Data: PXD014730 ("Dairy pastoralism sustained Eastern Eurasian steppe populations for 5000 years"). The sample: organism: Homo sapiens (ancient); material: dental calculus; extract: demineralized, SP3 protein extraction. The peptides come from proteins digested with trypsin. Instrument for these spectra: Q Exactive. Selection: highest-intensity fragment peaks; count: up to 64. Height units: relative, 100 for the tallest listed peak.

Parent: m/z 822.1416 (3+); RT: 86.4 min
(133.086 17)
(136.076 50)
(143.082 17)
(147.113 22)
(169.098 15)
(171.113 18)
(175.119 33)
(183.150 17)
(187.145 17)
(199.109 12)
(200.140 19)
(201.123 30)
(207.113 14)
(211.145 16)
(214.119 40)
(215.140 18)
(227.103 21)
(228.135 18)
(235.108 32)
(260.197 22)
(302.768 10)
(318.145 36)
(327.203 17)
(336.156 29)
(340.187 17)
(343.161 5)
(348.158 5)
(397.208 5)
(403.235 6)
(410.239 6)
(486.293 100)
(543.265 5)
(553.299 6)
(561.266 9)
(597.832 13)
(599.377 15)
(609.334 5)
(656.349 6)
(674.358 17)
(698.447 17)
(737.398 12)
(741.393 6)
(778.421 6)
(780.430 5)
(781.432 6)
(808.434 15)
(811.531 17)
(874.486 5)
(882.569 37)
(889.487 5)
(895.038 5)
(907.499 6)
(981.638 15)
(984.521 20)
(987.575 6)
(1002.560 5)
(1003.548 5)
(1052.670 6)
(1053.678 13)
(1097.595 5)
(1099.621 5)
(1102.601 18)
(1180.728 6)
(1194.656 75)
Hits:
1. AAALSMIPTKTGAAQAVALVIPELK | probable, 90%
Mods: none; Elemental formula: C111H194N28O32S; Theoretical neutral mass: 2463.4135 Da; Bond coverage: 13 of 24; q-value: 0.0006; Measured neutral mass: 2463.403 Da
Fragment annotation: 486.293 y4, 214.119 b3, 882.569 y8, 260.197 y2, 147.113 y1, 811.531 y7, 327.203 b4, 143.082 b2, 698.447 y6, 340.187 internal-IPE, 599.377 y5, 981.638 y9, 737.398 b8-18, 1052.670 y10, 1180.728 y11, 895.038 y18-18^2